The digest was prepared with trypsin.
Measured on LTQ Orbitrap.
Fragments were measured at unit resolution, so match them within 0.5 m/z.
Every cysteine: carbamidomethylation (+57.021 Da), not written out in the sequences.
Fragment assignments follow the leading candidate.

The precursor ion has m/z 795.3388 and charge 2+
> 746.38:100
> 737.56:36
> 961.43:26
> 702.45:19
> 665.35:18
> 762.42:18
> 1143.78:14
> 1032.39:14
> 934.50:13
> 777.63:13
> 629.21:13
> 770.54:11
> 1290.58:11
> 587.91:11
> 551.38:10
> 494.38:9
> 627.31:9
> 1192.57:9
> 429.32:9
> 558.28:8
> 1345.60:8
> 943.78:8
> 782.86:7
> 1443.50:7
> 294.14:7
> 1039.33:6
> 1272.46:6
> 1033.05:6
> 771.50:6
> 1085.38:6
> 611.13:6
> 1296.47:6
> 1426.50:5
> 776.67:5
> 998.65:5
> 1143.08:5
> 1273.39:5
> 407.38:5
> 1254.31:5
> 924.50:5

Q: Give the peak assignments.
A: y2 at 294.14; y3 at 407.38; y4 at 494.38; y5 at 551.38; y6 at 665.35; y8 at 961.43; y9 at 1032.39; y11 at 1290.58; y12^2+ at 702.45; y13^2+ at 737.56; b4 at 429.32; b5 at 558.28; b6 at 629.21; b9 at 1039.33; b12 at 1296.47; b13 at 1443.50; y9-98 at 934.50; y11-98 at 1192.57; y11-18 at 1272.46; b6-18 at 611.13; b10-98 at 998.65; b11-98 at 1085.38; b13-98 at 1345.60; b13-17 at 1426.50; parent-98^2+ at 746.38; y11-18 M+1 at 1273.39

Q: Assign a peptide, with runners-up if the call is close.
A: DALEEAS(+79.97)ENGSLFK - 99%